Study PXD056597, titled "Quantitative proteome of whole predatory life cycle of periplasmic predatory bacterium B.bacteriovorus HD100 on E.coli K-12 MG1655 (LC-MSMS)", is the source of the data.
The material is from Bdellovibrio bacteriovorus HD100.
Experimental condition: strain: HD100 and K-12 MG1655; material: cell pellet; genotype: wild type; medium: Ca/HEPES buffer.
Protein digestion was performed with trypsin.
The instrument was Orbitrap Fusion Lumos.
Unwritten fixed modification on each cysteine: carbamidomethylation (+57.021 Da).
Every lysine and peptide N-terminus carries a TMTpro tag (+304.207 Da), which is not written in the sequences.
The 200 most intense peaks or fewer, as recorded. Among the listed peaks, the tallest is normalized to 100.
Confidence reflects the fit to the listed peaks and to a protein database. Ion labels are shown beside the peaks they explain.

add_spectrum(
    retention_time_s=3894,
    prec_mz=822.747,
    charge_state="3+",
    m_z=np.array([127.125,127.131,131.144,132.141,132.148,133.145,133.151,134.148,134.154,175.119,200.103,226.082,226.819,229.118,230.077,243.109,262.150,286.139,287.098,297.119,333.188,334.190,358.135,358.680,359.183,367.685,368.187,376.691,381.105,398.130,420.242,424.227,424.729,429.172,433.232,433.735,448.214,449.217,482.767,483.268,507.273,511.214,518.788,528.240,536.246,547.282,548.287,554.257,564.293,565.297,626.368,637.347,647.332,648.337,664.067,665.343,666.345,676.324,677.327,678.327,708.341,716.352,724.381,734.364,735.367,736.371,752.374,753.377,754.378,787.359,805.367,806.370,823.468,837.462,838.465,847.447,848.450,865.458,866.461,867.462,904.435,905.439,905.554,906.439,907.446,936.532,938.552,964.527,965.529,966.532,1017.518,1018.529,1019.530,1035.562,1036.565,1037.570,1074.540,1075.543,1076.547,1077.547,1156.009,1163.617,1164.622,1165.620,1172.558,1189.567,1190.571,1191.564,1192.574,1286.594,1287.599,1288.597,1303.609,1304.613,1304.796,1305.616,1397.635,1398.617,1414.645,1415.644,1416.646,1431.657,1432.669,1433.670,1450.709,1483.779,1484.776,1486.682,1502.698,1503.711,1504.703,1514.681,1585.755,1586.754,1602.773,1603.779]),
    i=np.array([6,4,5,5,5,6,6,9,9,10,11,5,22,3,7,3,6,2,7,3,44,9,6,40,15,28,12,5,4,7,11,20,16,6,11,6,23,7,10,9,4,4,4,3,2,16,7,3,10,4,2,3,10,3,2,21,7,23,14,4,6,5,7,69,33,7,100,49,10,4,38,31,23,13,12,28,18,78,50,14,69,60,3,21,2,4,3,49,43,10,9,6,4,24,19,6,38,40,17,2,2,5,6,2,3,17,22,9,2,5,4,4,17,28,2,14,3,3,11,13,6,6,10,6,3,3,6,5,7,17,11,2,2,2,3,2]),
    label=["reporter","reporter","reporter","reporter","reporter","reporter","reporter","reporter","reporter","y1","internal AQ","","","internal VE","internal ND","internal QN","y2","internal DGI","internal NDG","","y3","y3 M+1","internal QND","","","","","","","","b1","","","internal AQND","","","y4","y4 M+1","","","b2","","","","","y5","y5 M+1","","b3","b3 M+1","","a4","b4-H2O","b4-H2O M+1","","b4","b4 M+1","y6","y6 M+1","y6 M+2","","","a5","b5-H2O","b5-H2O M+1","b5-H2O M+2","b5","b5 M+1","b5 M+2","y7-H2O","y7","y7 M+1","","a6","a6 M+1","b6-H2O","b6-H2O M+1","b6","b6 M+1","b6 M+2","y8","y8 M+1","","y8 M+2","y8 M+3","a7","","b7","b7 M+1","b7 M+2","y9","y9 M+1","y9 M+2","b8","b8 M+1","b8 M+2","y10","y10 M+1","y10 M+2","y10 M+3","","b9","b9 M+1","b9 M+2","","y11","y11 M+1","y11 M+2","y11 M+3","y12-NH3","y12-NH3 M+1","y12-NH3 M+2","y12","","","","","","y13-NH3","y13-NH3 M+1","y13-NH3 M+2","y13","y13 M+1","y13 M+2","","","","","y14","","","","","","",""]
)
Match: DSGTSIVAQNDGIVEEVDASR
Estimated probability: 0.99
Molecular formula: C95[13C]7H169N27[15N]2O41; Calculated monoisotopic mass: 2465.2206 Da; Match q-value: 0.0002; Species: Bdellovibrio bacteriovorus; Neutral mass: 2465.219 Da; Order taken from the database: none